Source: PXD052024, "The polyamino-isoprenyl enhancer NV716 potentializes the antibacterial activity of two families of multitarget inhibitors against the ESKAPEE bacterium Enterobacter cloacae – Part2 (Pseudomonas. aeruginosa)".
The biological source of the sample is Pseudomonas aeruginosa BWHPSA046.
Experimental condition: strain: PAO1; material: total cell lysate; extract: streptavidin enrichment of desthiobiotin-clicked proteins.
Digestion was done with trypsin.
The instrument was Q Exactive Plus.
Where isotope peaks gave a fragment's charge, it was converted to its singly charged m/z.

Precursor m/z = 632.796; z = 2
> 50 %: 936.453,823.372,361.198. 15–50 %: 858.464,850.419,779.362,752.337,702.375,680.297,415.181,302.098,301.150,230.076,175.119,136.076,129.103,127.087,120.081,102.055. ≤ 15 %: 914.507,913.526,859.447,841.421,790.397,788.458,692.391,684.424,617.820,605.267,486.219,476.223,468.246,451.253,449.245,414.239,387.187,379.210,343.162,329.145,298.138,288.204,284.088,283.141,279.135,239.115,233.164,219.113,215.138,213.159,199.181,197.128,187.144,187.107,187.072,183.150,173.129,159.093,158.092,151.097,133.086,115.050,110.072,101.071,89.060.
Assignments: y1 175.12, y2 361.20, y3 476.22, y4 605.27, y5 752.34, y6 823.37, y7 936.45, b2 115.05, b3 230.08, b4 329.15, y1-NH3 158.09, a4 301.15, VL internal 213.16, AF internal 219.11, imm. E 102.06, imm. F 120.08, imm. W 159.09
Peptide: GGDVLAFEDWR
Estimated probability: 90%
Modified residues: none | Monoisotopic mass: 1263.5884 Da | Bond coverage: 9 of 10